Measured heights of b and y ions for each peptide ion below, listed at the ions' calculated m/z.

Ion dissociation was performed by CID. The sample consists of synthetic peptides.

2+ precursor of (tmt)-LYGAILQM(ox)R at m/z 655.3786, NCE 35
Mz 322.154 height 70 annotation y2+,
Mz 343.254 height 999 annotation b1+,
Mz 374.213 height 30 annotation y6++,
Mz 450.213 height 80 annotation y3+,
Mz 506.318 height 679 annotation b2+,
Mz 563.339 height 390 annotation b3+,
Mz 634.376 height 500 annotation b4+,
Mz 676.381 height 130 annotation y5+,
Mz 747.460 height 869 annotation b5+,
Mz 804.440 height 470 annotation y7+,
Mz 860.544 height 609 annotation b6+,
Mz 967.503 height 989 annotation y8+,
Mz 988.603 height 450 annotation b7+,
Mz 1135.638 height 160 annotation b8+

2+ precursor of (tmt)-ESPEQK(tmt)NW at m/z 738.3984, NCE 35
Mz 359.213 height 330 annotation b1+,
Mz 446.245 height 280 annotation b2+,
Mz 515.780 height 20 annotation y6++,
Mz 543.298 height 20 annotation b3+,
Mz 559.296 height 20 annotation y7++,
Mz 579.332 height 220 annotation b6++,
Mz 636.353 height 999 annotation b7++,
Mz 672.340 height 250 annotation b4+,
Mz 676.398 height 130 annotation y3+,
Mz 800.399 height 110 annotation b5+,
Mz 804.457 height 220 annotation y4+,
Mz 933.499 height 30 annotation y5+,
Mz 1030.552 height 430 annotation y6+,
Mz 1117.584 height 370 annotation y7+,
Mz 1157.657 height 10 annotation b6+

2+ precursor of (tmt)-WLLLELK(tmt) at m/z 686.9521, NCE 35
Mz 376.276 height 430 annotation y1+,
Mz 416.250 height 709 annotation b1+,
Mz 489.360 height 819 annotation y2+,
Mz 529.334 height 849 annotation b2+,
Mz 618.402 height 679 annotation y3+,
Mz 642.418 height 999 annotation b3+,
Mz 731.486 height 989 annotation y4+,
Mz 755.502 height 509 annotation b4+,
Mz 844.570 height 939 annotation y5+,
Mz 884.544 height 779 annotation b5+,
Mz 957.655 height 879 annotation y6+,
Mz 997.628 height 290 annotation b6+

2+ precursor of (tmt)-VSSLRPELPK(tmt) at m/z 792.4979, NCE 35
Mz 329.239 height 120 annotation b1+,
Mz 376.276 height 559 annotation y1+,
Mz 386.748 height 40 annotation b5++,
Mz 416.271 height 80 annotation b2+,
Mz 435.274 height 10 annotation b6++,
Mz 473.328 height 849 annotation y2+,
Mz 484.808 height 80 annotation y6++,
Mz 499.795 height 120 annotation b7++,
Mz 503.303 height 110 annotation b3+,
Mz 541.350 height 60 annotation y7++,
Mz 556.337 height 100 annotation b8++,
Mz 584.866 height 130 annotation y8++,
Mz 586.413 height 649 annotation y3+,
Mz 604.864 height 100 annotation b9++,
Mz 616.387 height 160 annotation b4+,
Mz 628.382 height 50 annotation y9++,
Mz 715.455 height 470 annotation y4+,
Mz 772.488 height 739 annotation b5+,
Mz 812.508 height 629 annotation y5+,
Mz 968.609 height 80 annotation y6+,
Mz 998.583 height 999 annotation b7+,
Mz 1081.693 height 70 annotation y7+,
Mz 1111.667 height 539 annotation b8+,
Mz 1168.725 height 40 annotation y8+,
Mz 1208.720 height 50 annotation b9+,
Mz 1255.757 height 450 annotation y9+

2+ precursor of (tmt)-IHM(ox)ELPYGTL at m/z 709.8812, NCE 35
Mz 233.150 height 40 annotation y2+,
Mz 343.254 height 30 annotation b1+,
Mz 435.241 height 190 annotation b5++,
Mz 480.313 height 50 annotation b2+,
Mz 483.768 height 110 annotation b6++,
Mz 538.758 height 10 annotation y9++,
Mz 550.287 height 529 annotation y5+,
Mz 565.299 height 190 annotation b7++,
Mz 593.810 height 120 annotation b8++,
Mz 627.349 height 20 annotation b3+,
Mz 644.334 height 350 annotation b9++,
Mz 663.371 height 50 annotation y6+,
Mz 756.391 height 80 annotation b4+,
Mz 869.475 height 999 annotation b5+,
Mz 939.449 height 10 annotation y8+,
Mz 966.528 height 10 annotation b6+,
Mz 1076.508 height 40 annotation y9+,
Mz 1129.591 height 30 annotation b7+,
Mz 1186.613 height 20 annotation b8+

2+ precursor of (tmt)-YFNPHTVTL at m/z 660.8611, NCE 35
Mz 233.150 height 49 annotation y2+,
Mz 393.234 height 24 annotation b1+,
Mz 444.732 height 463 annotation b5++,
Mz 495.256 height 950 annotation b6++,
Mz 540.302 height 73 annotation b2+,
Mz 544.790 height 560 annotation b7++,
Mz 595.314 height 999 annotation b8++,
Mz 654.345 height 341 annotation b3+,
Mz 667.377 height 73 annotation y6+,
Mz 751.398 height 73 annotation b4+,
Mz 888.457 height 268 annotation b5+,
Mz 989.504 height 49 annotation b6+

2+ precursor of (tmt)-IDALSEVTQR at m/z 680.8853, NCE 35
Mz 303.178 height 20 annotation y2+,
Mz 316.672 height 20 annotation y5++,
Mz 343.254 height 200 annotation b1+,
Mz 360.188 height 30 annotation y6++,
Mz 404.225 height 50 annotation y3+,
Mz 458.281 height 999 annotation b2+,
Mz 503.294 height 470 annotation y4+,
Mz 529.318 height 260 annotation b3+,
Mz 632.336 height 50 annotation y5+,
Mz 642.402 height 260 annotation b4+,
Mz 719.368 height 200 annotation y6+,
Mz 729.434 height 130 annotation b5+,
Mz 832.452 height 160 annotation y7+,
Mz 858.477 height 539 annotation b6+,
Mz 903.489 height 869 annotation y8+,
Mz 957.545 height 310 annotation b7+,
Mz 1018.516 height 440 annotation y9+,
Mz 1058.593 height 110 annotation b8+,
Mz 1186.652 height 100 annotation b9+

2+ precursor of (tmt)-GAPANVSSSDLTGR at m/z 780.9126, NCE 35
Mz 232.140 height 10 annotation y2+,
Mz 287.192 height 180 annotation b1+,
Mz 333.188 height 20 annotation y3+,
Mz 358.229 height 370 annotation b2+,
Mz 368.185 height 10 annotation y7++,
Mz 411.701 height 30 annotation y8++,
Mz 446.272 height 749 annotation y4+,
Mz 455.282 height 20 annotation b3+,
Mz 526.319 height 80 annotation b4+,
Mz 561.299 height 50 annotation y5+,
Mz 602.302 height 20 annotation y12++,
Mz 637.820 height 10 annotation y13++,
Mz 640.362 height 250 annotation b5+,
Mz 648.331 height 40 annotation y6+,
Mz 735.363 height 70 annotation y7+,
Mz 739.430 height 320 annotation b6+,
Mz 822.395 height 230 annotation y8+,
Mz 826.462 height 120 annotation b7+,
Mz 913.494 height 80 annotation b8+,
Mz 921.464 height 100 annotation y9+,
Mz 1000.526 height 40 annotation b9+,
Mz 1035.506 height 110 annotation y10+,
Mz 1106.544 height 70 annotation y11+,
Mz 1115.553 height 909 annotation b10+,
Mz 1203.596 height 999 annotation y12+,
Mz 1228.637 height 110 annotation b11+,
Mz 1274.634 height 90 annotation y13+,
Mz 1329.685 height 40 annotation b12+,
Mz 1386.706 height 80 annotation b13+

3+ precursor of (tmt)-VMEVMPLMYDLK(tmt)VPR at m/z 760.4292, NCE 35
Mz 272.172 height 80 annotation y2+,
Mz 329.239 height 140 annotation b1+,
Mz 364.753 height 20 annotation y4++,
Mz 371.240 height 40 annotation y3+,
Mz 421.295 height 999 annotation y5++,
Mz 460.279 height 90 annotation b2+,
Mz 478.808 height 60 annotation y6++,
Mz 560.340 height 70 annotation y7++,
Mz 589.322 height 350 annotation b3+,
Mz 625.860 height 90 annotation y8++,
Mz 682.402 height 40 annotation y9++,
Mz 688.390 height 460 annotation b4+,
Mz 728.498 height 849 annotation y4+,
Mz 730.928 height 629 annotation y10++,
Mz 796.449 height 230 annotation y11++,
Mz 819.431 height 589 annotation b5+,
Mz 841.582 height 190 annotation y5+,
Mz 845.983 height 310 annotation y12++,
Mz 910.504 height 170 annotation y13++,
Mz 916.483 height 20 annotation b6+,
Mz 955.024 height 330 annotation b12++,
Mz 956.609 height 250 annotation y6+,
Mz 976.024 height 779 annotation y14++,
Mz 1004.558 height 350 annotation b13++,
Mz 1029.567 height 140 annotation b7+,
Mz 1053.084 height 120 annotation b14++,
Mz 1119.672 height 180 annotation y7+,
Mz 1160.608 height 70 annotation b8+,
Mz 1250.713 height 100 annotation y8+,
Mz 1323.671 height 20 annotation b9+,
Mz 1363.797 height 30 annotation y9+,
Mz 1438.698 height 210 annotation b10+,
Mz 1460.850 height 210 annotation y10+,
Mz 1551.782 height 10 annotation b11+,
Mz 1591.890 height 40 annotation y11+,
Mz 1690.959 height 10 annotation y12+

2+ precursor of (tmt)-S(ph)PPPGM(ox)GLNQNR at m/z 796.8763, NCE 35
Mz 289.162 height 30 annotation y2+,
Mz 397.169 height 559 annotation b1+,
Mz 531.263 height 20 annotation y4+,
Mz 598.796 height 80 annotation y11++,
Mz 701.369 height 30 annotation y6+,
Mz 848.404 height 10 annotation y7+,
Mz 892.384 height 10 annotation b6+,
Mz 1002.479 height 30 annotation y9+,
Mz 1062.489 height 10 annotation b8+,
Mz 1099.531 height 40 annotation y10+,
Mz 1196.584 height 999 annotation y11+,
Mz 1418.634 height 10 annotation b11+

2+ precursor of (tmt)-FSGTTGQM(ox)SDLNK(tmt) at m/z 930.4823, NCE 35
Mz 376.276 height 340 annotation y1+,
Mz 377.239 height 170 annotation b1+,
Mz 464.271 height 70 annotation b2+,
Mz 476.752 height 20 annotation y6++,
Mz 490.319 height 170 annotation y2+,
Mz 521.292 height 60 annotation b3+,
Mz 603.403 height 999 annotation y3+,
Mz 622.340 height 110 annotation b4+,
Mz 698.851 height 10 annotation y11++,
Mz 718.430 height 80 annotation y4+,
Mz 723.387 height 170 annotation b5+,
Mz 780.409 height 120 annotation b6+,
Mz 805.462 height 170 annotation y5+,
Mz 908.468 height 270 annotation b7+,
Mz 952.497 height 80 annotation y6+,
Mz 1055.503 height 90 annotation b8+,
Mz 1080.556 height 20 annotation y7+,
Mz 1137.577 height 130 annotation y8+,
Mz 1142.535 height 50 annotation b9+,
Mz 1238.625 height 130 annotation y9+,
Mz 1257.562 height 679 annotation b10+,
Mz 1339.672 height 40 annotation y10+,
Mz 1370.646 height 40 annotation b11+,
Mz 1396.694 height 80 annotation y11+,
Mz 1483.726 height 370 annotation y12+,
Mz 1484.689 height 280 annotation b12+